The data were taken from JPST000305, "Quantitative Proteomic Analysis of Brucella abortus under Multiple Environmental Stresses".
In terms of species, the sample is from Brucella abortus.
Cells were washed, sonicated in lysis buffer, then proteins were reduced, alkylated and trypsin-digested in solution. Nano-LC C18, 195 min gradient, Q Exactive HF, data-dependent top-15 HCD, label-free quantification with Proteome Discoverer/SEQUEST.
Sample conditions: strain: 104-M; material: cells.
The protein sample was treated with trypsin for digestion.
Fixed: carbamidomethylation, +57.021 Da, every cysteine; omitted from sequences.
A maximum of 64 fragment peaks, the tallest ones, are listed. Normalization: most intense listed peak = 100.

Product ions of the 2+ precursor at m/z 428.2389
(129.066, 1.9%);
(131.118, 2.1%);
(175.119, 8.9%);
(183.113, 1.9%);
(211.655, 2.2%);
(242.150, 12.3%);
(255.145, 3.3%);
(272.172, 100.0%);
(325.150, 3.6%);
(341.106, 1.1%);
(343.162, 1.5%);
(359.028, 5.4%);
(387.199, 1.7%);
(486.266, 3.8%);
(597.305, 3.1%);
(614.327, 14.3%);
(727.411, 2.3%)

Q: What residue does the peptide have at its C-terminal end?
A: That is arginine (R).

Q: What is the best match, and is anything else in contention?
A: GAIQVDPR (99%)

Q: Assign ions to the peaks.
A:
y1	175.119
y2	272.172
y3	387.199
y4	486.266
y5	614.327
y6	727.411
b2	129.066
b3	242.150
y2-NH3	255.145
y5-NH3	597.305
int(QVD)	343.162

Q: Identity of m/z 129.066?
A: The peak at m/z 129.066 is b2: the first 2 residues (GA), charge 1+.

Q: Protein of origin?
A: Glutamate dehydrogenase (BruAb1_0222, Q57FF3), residues 106 to 113.

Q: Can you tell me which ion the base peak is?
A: Peak m/z 272.172 -> y2: the last 2 residues (PR), charge 1+.

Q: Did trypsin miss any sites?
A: Count: 0.